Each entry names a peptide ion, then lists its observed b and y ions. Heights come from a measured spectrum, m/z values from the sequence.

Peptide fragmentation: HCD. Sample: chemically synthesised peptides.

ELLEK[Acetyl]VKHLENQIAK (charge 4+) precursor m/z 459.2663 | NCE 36
{147.11, 98} "y1",
{218.15, 100} "y2",
{243.13, 50} "b2",
{331.23, 27} "y3",
{408.23, 4} "y7^2+",
{450.60, 7} "y11^3+",
{476.76, 33} "y8^2+",
{510.30, 47} "b8^2+",
{531.31, 17} "y13^3+",
{540.81, 8} "y9^2+",
{573.34, 31} "y5",
{590.35, 15} "y10^2+",
{675.40, 45} "y11^2+",
{688.38, 7} "b11^2+",
{702.38, 33} "y6",
{739.92, 37} "y12^2+",
{815.46, 30} "y7",
{952.52, 21} "y8",
{1019.59, 13} "b8"

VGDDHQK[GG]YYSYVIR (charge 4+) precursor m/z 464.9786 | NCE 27
{157.10, 5} "b2",
{175.12, 15} "y1",
{194.14, 5} "y3^2+",
{262.61, 2} "b5^2+",
{272.12, 1} "b3",
{275.67, 6} "y4^2+",
{288.20, 58} "y2",
{319.19, 2} "y5^2+",
{387.27, 100} "y3",
{400.72, 2} "y6^2+",
{436.53, 2} "b10^3+",
{447.71, 2} "b7^2+",
{524.21, 4} "b5",
{529.24, 7} "b8^2+",
{550.33, 69} "y4",
{561.60, 3} "b13^3+",
{567.61, 5} "y12^3+",
{586.61, 9} "y13^3+",
{603.32, 1} "y8^2+",
{610.77, 3} "b9^2+",
{637.37, 77} "y5",
{652.27, 4} "b6",
{654.29, 11} "b10^2+",
{735.82, 4} "b11^2+",
{793.39, 2} "y11^2+",
{800.43, 27} "y6",
{894.41, 3} "b7",
{963.49, 6} "y7",
{1057.47, 3} "b8"

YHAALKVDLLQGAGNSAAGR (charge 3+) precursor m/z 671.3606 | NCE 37
{175.12, 8} "y1",
{232.14, 5} "y2",
{301.13, 80} "b2",
{303.18, 6} "y3",
{372.17, 26} "b3",
{374.21, 7} "y4",
{443.20, 16} "b4",
{449.74, 7} "b8^2+",
{461.25, 13} "y5",
{506.28, 7} "b9^2+",
{556.29, 17} "b5",
{575.29, 12} "y6",
{632.31, 39} "y7",
{684.38, 4} "b6",
{703.35, 23} "y8",
{728.90, 3} "y15^2+",
{760.37, 100} "y9",
{783.45, 4} "b7",
{888.43, 54} "y10",
{898.48, 7} "b8",
{1001.51, 21} "y11",
{1011.56, 7} "b9",
{1114.60, 9} "y12",
{1229.62, 15} "y13",
{1328.69, 9} "y14"

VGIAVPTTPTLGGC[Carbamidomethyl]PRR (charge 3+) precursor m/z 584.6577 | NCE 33
{175.12, 3} "y1",
{270.18, 7} "b3",
{341.22, 11} "b4",
{440.29, 1} "b5",
{507.27, 7} "y9^2+",
{557.79, 4} "y10^2+",
{608.32, 4} "y11^2+",
{656.84, 100} "y12^2+",
{702.35, 1} "y6",
{706.38, 12} "y13^2+",
{741.90, 18} "y14^2+",
{798.44, 2} "y15^2+",
{826.95, 6} "y16^2+",
{1013.53, 3} "y9"

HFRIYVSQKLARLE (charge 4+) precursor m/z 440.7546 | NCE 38
{148.06, 10} "y1",
{221.12, 9} "b3^2+",
{261.14, 9} "y2",
{277.66, 6} "b4^2+",
{285.13, 6} "b2",
{359.20, 38} "b5^2+",
{408.73, 23} "b6^2+",
{417.25, 12} "y3",
{424.91, 3} "b10^3+",
{441.24, 9} "b3",
{452.25, 16} "b7^2+",
{488.28, 100} "y4",
{516.27, 4} "b8^2+",
{554.32, 9} "b4",
{580.32, 6} "b9^2+",
{601.37, 84} "y5",
{717.38, 21} "b5",
{729.46, 11} "y6",
{738.44, 2} "y12^2+",
{816.45, 12} "b6",
{903.48, 6} "b7",
{1031.54, 2} "b8"

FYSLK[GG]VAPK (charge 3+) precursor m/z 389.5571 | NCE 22
{147.11, 17} "y1",
{207.64, 4} "y4^2+",
{244.17, 100} "y2",
{311.14, 42} "b2",
{315.20, 61} "y3",
{328.71, 17} "y5^2+",
{377.20, 8} "b5^2+",
{385.25, 13} "y6^2+",
{398.17, 17} "b3",
{414.27, 76} "y4",
{428.77, 61} "y7^2+",
{510.30, 36} "y8^2+",
{511.26, 3} "b4",
{656.41, 36} "y5",
{753.39, 9} "b5",
{769.49, 7} "y6",
{856.53, 7} "y7"

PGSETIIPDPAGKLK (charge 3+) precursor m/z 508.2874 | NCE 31
{147.11, 13} "y1",
{155.08, 3} "b2",
{242.11, 4} "b3",
{260.20, 4} "y2",
{307.21, 35} "y6^2+",
{364.72, 3} "y7^2+",
{371.16, 23} "b4",
{413.25, 55} "y8^2+",
{445.31, 7} "y4",
{469.79, 6} "y9^2+",
{472.20, 29} "b5",
{516.35, 7} "y5",
{585.29, 64} "b6",
{613.40, 100} "y6",
{641.37, 2} "y12^2+",
{698.37, 16} "b7",
{713.40, 3} "y14^2+",
{728.43, 13} "y7",
{825.48, 73} "y8",
{910.45, 2} "b9",
{938.57, 2} "y9"

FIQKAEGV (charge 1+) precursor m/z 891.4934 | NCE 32
{261.16, 40} "b2",
{304.15, 4} "y3",
{389.22, 75} "b3",
{503.28, 74} "y5",
{517.31, 23} "b4",
{588.35, 100} "b5",
{631.34, 27} "y6",
{717.39, 68} "b6",
{774.41, 18} "b7"

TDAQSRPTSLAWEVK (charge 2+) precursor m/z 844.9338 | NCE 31
{147.11, 55} "y1",
{217.08, 13} "b2",
{246.18, 77} "y2",
{288.12, 6} "b3",
{375.22, 13} "y3",
{472.73, 3} "b9^2+",
{529.27, 13} "b10^2+",
{561.30, 23} "y4",
{564.79, 16} "b11^2+",
{632.34, 10} "y5",
{657.83, 13} "b12^2+",
{659.31, 29} "b6",
{722.35, 16} "b13^2+",
{736.90, 58} "y13^2+",
{794.41, 3} "y14^2+",
{944.44, 10} "b9",
{1030.56, 19} "y9",
{1057.53, 23} "b10",
{1128.56, 100} "b11",
{1314.64, 42} "b12",
{1443.69, 71} "b13",
{1542.75, 16} "b14"

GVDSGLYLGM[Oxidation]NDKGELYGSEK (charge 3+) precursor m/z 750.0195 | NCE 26
{147.11, 4} "y1",
{157.10, 35} "b2",
{272.12, 26} "b3",
{276.16, 3} "y2",
{359.16, 9} "b4",
{363.19, 2} "y3",
{416.18, 6} "b5",
{420.21, 10} "y4",
{505.76, 1} "y9^2+",
{529.26, 13} "b6",
{583.27, 7} "y5",
{620.30, 3} "y11^2+",
{692.33, 10} "b7",
{693.81, 6} "y12^2+",
{696.36, 5} "y6",
{722.32, 66} "y13^2+",
{778.87, 51} "y14^2+",
{805.41, 4} "b8",
{825.40, 1} "y7",
{860.40, 100} "y15^2+",
{882.42, 8} "y8",
{916.94, 26} "y16^2+",
{945.45, 49} "y17^2+",
{988.97, 40} "y18^2+",
{1010.52, 4} "y9",
{1046.48, 95} "y19^2+",
{1125.54, 1} "y10",
{1239.59, 2} "y11",
{1443.64, 3} "y13",
{1556.73, 1} "y14"

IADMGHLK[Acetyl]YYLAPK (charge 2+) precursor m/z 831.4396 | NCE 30
{147.11, 11} "y1",
{185.13, 4} "b2",
{244.17, 100} "y2",
{300.16, 15} "b3",
{315.20, 26} "y3",
{428.29, 6} "y4",
{454.74, 2} "b8^2+",
{488.22, 2} "b5",
{536.27, 4} "b9^2+",
{587.83, 12} "y9^2+",
{591.35, 6} "y5",
{616.35, 9} "y10^2+",
{617.80, 6} "b10^2+",
{625.28, 17} "b6",
{674.34, 2} "b11^2+",
{681.87, 21} "y11^2+",
{738.36, 15} "b7",
{739.38, 17} "y12^2+",
{754.41, 7} "y6",
{774.90, 17} "y13^2+",
{908.47, 20} "b8",
{924.52, 14} "y7",
{1037.60, 15} "y8",
{1071.53, 23} "b9",
{1174.66, 6} "y9",
{1231.68, 10} "y10",
{1234.59, 28} "b10",
{1347.68, 19} "b11",
{1362.72, 2} "y11",
{1418.71, 28} "b12",
{1477.75, 4} "y12"

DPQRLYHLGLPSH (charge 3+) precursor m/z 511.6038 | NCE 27
{156.08, 55} "y1",
{243.11, 1} "y2",
{249.13, 1} "b4^2+",
{312.18, 2} "y6^2+",
{340.16, 17} "y3",
{380.71, 7} "y7^2+",
{387.20, 1} "b6^2+",
{453.25, 2} "y4",
{455.73, 34} "b7^2+",
{462.24, 1} "y8^2+",
{497.25, 1} "b4",
{510.27, 25} "y5",
{512.27, 100} "b8^2+",
{540.78, 7} "b9^2+",
{597.32, 12} "b10^2+",
{610.33, 4} "b5",
{623.35, 16} "y6",
{645.85, 1} "b11^2+",
{660.86, 1} "y11^2+",
{689.37, 10} "b12^2+",
{760.41, 2} "y7",
{773.39, 8} "b6",
{910.45, 4} "b7"